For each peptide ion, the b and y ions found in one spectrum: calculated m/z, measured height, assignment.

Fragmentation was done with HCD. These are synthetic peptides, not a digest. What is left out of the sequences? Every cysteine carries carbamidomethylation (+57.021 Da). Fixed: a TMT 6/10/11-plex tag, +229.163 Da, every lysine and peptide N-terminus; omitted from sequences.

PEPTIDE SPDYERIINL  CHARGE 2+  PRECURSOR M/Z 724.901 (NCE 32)
```text
132.102/0.01 <y1>
246.145/0.16 <y2>
317.202/1.00 <b1>
359.229/0.03 <y3>
489.248/0.33 <b6(2+)>
529.282/0.82 <b3>
545.790/0.11 <b7(2+)>
566.803/0.03 <y9(2+)>
602.332/0.20 <b8(2+)>
628.414/0.15 <y5>
659.354/0.30 <b9(2+)>
692.345/0.18 <b4>
757.457/0.02 <y6>
821.388/0.13 <b5>
920.520/0.42 <y7>
1035.547/0.02 <y8>
1132.600/0.40 <y9>
1203.657/0.02 <b8>
```

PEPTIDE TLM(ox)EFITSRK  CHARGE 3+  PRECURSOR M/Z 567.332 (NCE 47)
```text
266.692/0.12 <y2(2+)>
310.208/0.30 <y3(2+)>
331.218/0.74 <b1>
360.732/0.06 <y4(2+)>
376.276/1.00 <y1>
444.302/0.59 <b2>
490.808/0.40 <y6(2+)>
555.329/0.15 <y7(2+)>
591.337/0.10 <b3>
619.409/0.06 <y3>
720.380/0.09 <b4>
720.457/0.06 <y4>
833.541/0.04 <y5>
980.609/0.05 <y6>
1109.652/0.04 <y7>
```

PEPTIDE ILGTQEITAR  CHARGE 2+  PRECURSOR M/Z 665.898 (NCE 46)
```text
175.119/1.00 <y1>
246.156/0.21 <y2>
343.254/0.81 <b1>
347.204/0.14 <y3>
456.338/0.38 <b2>
460.288/0.33 <y4>
513.360/0.37 <b3>
589.330/0.06 <y5>
614.407/0.37 <b4>
717.389/0.07 <y6>
742.466/0.37 <b5>
818.437/0.04 <y7>
871.509/0.32 <b6>
875.458/0.16 <y8>
984.593/0.02 <b7>
988.542/0.19 <y9>
```

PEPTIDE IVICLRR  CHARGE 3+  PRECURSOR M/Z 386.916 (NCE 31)
```text
166.114/0.01 <y2(2+)>
175.119/0.59 <y1>
222.656/0.08 <y3(2+)>
302.671/0.05 <y4(2+)>
331.220/0.03 <y2>
343.254/0.55 <b1>
359.213/0.05 <y5(2+)>
408.747/0.21 <y6(2+)>
442.323/1.00 <b2>
492.815/0.16 <b6(2+)>
555.407/0.31 <b3>
604.335/0.08 <y4>
715.437/0.07 <b4>
717.419/0.06 <y5>
816.487/0.05 <y6>
828.521/0.05 <b5>
```

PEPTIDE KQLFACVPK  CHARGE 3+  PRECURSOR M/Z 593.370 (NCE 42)
```text
237.168/0.06 <y2(2+)>
294.218/0.10 <b1(2+)>
358.247/0.35 <b2(2+)>
376.276/0.22 <y1>
414.789/0.33 <b3(2+)>
473.328/1.00 <y2>
488.323/0.33 <b4(2+)>
523.842/0.22 <b5(2+)>
572.397/0.06 <y3>
587.428/0.06 <b1>
603.857/0.18 <b6(2+)>
653.391/0.02 <b7(2+)>
715.487/0.04 <b2>
732.428/0.04 <y4>
803.465/0.05 <y5>
828.571/0.03 <b3>
950.533/0.03 <y6>
975.639/0.04 <b4>
1046.676/0.04 <b5>
1206.707/0.02 <b6>
```

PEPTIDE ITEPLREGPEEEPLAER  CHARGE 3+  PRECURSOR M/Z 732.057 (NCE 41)
```text
175.119/1.00 <y1>
304.162/0.08 <y2>
343.254/0.36 <b1>
375.199/0.11 <y3>
444.302/0.26 <b2>
470.295/0.09 <b6(2+)>
488.283/0.05 <y4>
534.816/0.03 <b7(2+)>
563.327/0.10 <b8(2+)>
573.345/0.88 <b3>
585.336/0.85 <y5>
611.853/0.02 <b9(2+)>
670.397/0.11 <b4>
676.375/0.25 <b10(2+)>
706.344/0.03 <y12(2+)>
714.378/0.20 <y6>
740.896/0.33 <b11(2+)>
762.886/0.01 <y13(2+)>
783.481/0.12 <b5>
805.417/0.39 <b12(2+)>
811.413/0.25 <y14(2+)>
843.421/0.21 <y7>
853.944/0.12 <b13(2+)>
875.934/0.02 <y15(2+)>
910.486/0.09 <b14(2+)>
926.458/0.10 <y16(2+)>
946.004/0.03 <b15(2+)>
972.463/0.08 <y8>
1069.516/0.15 <y9>
1126.537/0.27 <y10>
1255.580/0.15 <y11>
```

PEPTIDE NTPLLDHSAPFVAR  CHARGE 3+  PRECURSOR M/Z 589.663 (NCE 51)
```text
175.119/0.37 <y1>
246.156/0.08 <y2>
344.213/0.65 <b1>
345.224/0.10 <y3>
445.261/1.00 <b2>
492.293/0.05 <y4>
542.314/0.04 <b3>
554.303/0.01 <b8(2+)>
589.346/0.16 <y5>
655.398/0.29 <b4>
660.383/0.08 <y6>
747.415/0.13 <y7>
768.482/0.05 <b5>
883.509/0.14 <b6>
```

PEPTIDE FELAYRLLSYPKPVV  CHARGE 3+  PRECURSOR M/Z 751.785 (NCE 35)
```text
314.207/0.44 <y3>
377.239/0.22 <b1>
505.287/0.56 <b6(2+)>
506.281/0.44 <b2>
618.371/0.11 <b8(2+)>
619.365/0.22 <b3>
661.887/0.22 <b9(2+)>
671.465/0.11 <y4>
690.402/0.56 <b4>
743.419/0.33 <b10(2+)>
768.518/1.00 <y5>
853.466/0.11 <b5>
874.537/0.33 <y13(2+)>
931.581/0.22 <y6>
939.059/0.22 <y14(2+)>
970.574/0.11 <b12(2+)>
1018.613/0.22 <y7>
```

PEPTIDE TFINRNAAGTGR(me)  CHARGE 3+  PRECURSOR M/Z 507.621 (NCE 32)
```text
189.135/0.53 <y1>
331.218/0.15 <b1>
404.225/0.96 <y4>
431.261/0.91 <b5(2+)>
475.262/0.88 <y5>
478.286/0.65 <b2>
488.282/0.58 <b6(2+)>
522.289/0.22 <y10(2+)>
523.801/0.18 <b7(2+)>
546.299/0.53 <y6>
587.830/0.20 <b9(2+)>
591.370/0.58 <b3>
595.823/0.43 <y11(2+)>
638.354/0.31 <b10(2+)>
660.342/1.00 <y7>
666.865/0.51 <b11(2+)>
705.413/0.38 <b4>
```

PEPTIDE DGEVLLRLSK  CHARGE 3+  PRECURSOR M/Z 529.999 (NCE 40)
```text
288.700/0.03 <y3(2+)>
345.197/0.32 <b1>
366.750/0.09 <y4(2+)>
376.276/0.36 <y1>
402.219/0.07 <b2>
423.292/0.09 <y5(2+)>
463.308/0.88 <y2>
479.834/0.06 <y6(2+)>
506.803/0.45 <b7(2+)>
529.368/0.59 <y7(2+)>
531.261/0.86 <b3>
563.345/0.05 <b8(2+)>
576.392/0.81 <y3>
593.890/0.03 <y8(2+)>
606.861/0.10 <b9(2+)>
622.400/0.88 <y9(2+)>
630.330/1.00 <b4>
743.414/0.67 <b5>
856.498/0.13 <b6>
```

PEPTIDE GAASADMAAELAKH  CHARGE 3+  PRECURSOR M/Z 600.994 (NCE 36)
```text
156.077/0.33 <y1>
257.171/0.06 <y2(2+)>
287.192/0.01 <b1>
292.690/0.09 <y3(2+)>
349.232/0.11 <y4(2+)>
358.229/0.04 <b2>
413.753/0.03 <y5(2+)>
429.266/0.03 <b3>
449.271/0.06 <y6(2+)>
484.790/0.02 <y7(2+)>
513.335/0.25 <y2>
516.298/0.09 <b4>
550.310/0.02 <y8(2+)>
584.372/0.31 <y3>
587.335/0.09 <b5>
697.456/0.17 <y4>
702.362/1.00 <b6>
823.453/0.07 <b13(2+)>
826.498/0.10 <y5>
833.402/0.22 <b7>
897.536/0.10 <y6>
904.440/0.14 <b8>
968.573/0.04 <y7>
975.477/0.07 <b9>
1104.519/0.08 <b10>
1217.603/0.01 <b11>
1288.641/0.01 <b12>
```

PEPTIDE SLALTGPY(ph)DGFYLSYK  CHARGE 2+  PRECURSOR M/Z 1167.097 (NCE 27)
```text
317.202/0.16 <b1>
376.276/0.37 <y1>
430.286/0.36 <b2>
501.323/0.58 <b3>
539.339/0.24 <y2>
614.407/0.76 <b4>
626.371/0.42 <y3>
715.455/1.00 <b5>
739.455/0.17 <y4>
772.477/0.33 <b6>
809.873/0.03 <y11(2+)>
860.397/0.04 <y12(2+)>
902.518/0.12 <y5>
916.939/0.02 <y13(2+)>
952.458/0.02 <y14(2+)>
1009.000/0.02 <y15(2+)>
1049.587/0.04 <y6>
1106.608/0.75 <y7>
1112.559/0.05 <b8>
1221.635/0.06 <y8>
1227.586/0.52 <b9>
1284.607/0.03 <b10>
1431.676/0.06 <b11>
1561.718/0.18 <y10>
1594.739/0.05 <b12>
1618.739/0.44 <y11>
1707.823/0.10 <b13>
1719.787/0.21 <y12>
1832.871/0.10 <y13>
1903.908/0.05 <y14>
```

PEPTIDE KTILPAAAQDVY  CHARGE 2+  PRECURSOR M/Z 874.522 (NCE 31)
```text
182.081/0.02 <y1>
281.150/0.01 <y2>
541.871/0.20 <b6(2+)>
577.389/0.29 <b7(2+)>
587.428/0.04 <b1>
612.908/0.23 <b8(2+)>
676.937/0.13 <b9(2+)>
688.476/0.05 <b2>
734.450/1.00 <b10(2+)>
783.985/0.10 <b11(2+)>
801.560/0.14 <b3>
834.399/0.03 <y8>
914.644/0.34 <b4>
1082.734/0.08 <b6>
1153.771/0.08 <b7>
1224.808/0.08 <b8>
1352.867/0.01 <b9>
1467.894/0.02 <b10>
```